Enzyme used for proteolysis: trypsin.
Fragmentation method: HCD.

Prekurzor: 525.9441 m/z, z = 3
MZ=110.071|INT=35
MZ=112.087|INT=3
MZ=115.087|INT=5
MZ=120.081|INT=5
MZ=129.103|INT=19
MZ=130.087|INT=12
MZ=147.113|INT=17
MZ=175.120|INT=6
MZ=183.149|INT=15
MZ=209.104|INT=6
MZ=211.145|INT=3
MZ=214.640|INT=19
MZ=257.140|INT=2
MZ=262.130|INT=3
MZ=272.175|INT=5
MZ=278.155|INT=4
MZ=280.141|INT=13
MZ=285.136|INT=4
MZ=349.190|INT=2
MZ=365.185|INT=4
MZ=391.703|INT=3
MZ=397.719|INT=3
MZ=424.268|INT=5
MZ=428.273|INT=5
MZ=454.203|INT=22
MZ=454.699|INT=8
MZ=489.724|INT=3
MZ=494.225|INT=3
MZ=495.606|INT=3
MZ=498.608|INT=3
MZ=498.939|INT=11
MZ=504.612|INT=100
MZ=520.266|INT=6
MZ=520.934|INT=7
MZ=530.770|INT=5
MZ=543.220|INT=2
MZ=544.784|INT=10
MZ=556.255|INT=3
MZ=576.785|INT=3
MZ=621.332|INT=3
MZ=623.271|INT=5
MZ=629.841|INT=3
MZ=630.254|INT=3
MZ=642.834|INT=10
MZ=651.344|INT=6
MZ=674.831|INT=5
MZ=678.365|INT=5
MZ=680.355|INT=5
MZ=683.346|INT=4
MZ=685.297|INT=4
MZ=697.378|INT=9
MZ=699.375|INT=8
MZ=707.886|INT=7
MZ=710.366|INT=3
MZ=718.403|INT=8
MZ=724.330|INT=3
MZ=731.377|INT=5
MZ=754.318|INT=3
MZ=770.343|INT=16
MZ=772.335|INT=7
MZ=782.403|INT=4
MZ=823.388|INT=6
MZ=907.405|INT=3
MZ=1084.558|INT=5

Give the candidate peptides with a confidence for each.
PLGRPM(ox)GGPPGDRPR
P(correct): 95%
Alternative assignments: nothing close

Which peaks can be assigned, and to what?
504.612 precursor-CH4SO^3, 214.640 y3^2, 183.149 a2, 544.784 y11-CH4SO^2, 697.378 y6, 718.403 b8-CH4SO, 651.344 y13-CH4SO^2, 175.120 y1, 520.266 precursor-NH3^3, 1084.558 b12-CH4SO, 272.175 y2, 731.377 y14-NH3^2, 428.273 y3, 674.831 y13-NH3^2, 680.355 y6-NH3, 424.268 b4, 782.403 b8, 683.346 y13^2, 397.719 y7^2, 391.703 b8^2, 576.785 y11^2, 112.087 imm(R-NH3), 211.145 b2, 349.190 y6^2

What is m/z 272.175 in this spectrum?
m/z: 272.175 | Ion: y2 | Description: the last 2 residues (PR), charge 1+